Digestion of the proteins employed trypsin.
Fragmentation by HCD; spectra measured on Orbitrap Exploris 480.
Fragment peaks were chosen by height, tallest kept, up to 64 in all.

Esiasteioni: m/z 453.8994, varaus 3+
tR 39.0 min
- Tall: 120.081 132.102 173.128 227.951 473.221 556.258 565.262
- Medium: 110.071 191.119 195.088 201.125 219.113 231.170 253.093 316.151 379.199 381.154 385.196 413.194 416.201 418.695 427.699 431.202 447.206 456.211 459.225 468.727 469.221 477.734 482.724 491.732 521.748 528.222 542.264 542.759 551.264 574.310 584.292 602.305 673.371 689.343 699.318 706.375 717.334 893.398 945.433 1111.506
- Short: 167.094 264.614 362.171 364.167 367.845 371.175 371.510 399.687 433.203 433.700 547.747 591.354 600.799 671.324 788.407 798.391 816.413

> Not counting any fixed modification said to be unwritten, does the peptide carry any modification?
Yes. On the peptide: deamidation on N5.

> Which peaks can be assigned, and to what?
{"110.071": "Imm-H", "120.081": "Imm-F", "132.102": "y1", "167.094": "internal GH-CO", "191.119": "a2", "195.088": "internal GH", "219.113": "b2", "231.170": "y2", "253.093": "internal HN(+0.98)", "264.614": "b5²⁺", "381.154": "internal AGHN(+0.98)", "385.196": "a4", "413.194": "b4", "416.201": "b7²⁺", "473.221": "b8²⁺", "521.748": "b9²⁺", "528.222": "b5", "556.258": "b10-H2O²⁺", "565.262": "b10²⁺", "945.433": "b8", "1111.506": "b10-H2O"}

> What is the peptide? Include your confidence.
FAGHN(+0.98)FRNPSVL, probability 0.98